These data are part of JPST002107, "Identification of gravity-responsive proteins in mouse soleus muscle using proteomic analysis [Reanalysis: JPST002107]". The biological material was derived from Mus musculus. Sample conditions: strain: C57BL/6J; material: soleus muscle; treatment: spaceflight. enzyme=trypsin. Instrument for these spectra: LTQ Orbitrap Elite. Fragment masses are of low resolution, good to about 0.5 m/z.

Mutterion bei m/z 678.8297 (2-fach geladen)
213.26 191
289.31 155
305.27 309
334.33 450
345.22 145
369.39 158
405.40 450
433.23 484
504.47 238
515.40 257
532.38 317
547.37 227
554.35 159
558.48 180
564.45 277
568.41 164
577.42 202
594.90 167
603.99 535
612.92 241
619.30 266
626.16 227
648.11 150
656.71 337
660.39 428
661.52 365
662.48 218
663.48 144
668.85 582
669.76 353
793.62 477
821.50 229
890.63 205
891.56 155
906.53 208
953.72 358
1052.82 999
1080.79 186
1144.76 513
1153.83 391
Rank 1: IVSSKDYC(+57.02)VTAN
Conf.: 99%
PTMs: carbamidomethylation on C8
Chemical formula: C57H93N15O21S
Share of listed intensity explained: 34%
Protein: L-lactate dehydrogenase A chain (Ldha, P06151)
Position in protein: 77-88
Taxon: Mus musculus
Precursor neutral mass: 1355.645 Da
Fragment matches: 213.26 b2, 305.27 y3, 369.39 b4-H2O, 515.40 b5, 547.37 y5-NH3, 564.45 y5, 793.62 b7, 953.72 b8, 1052.82 b9, 1144.76 y10, 1153.83 b10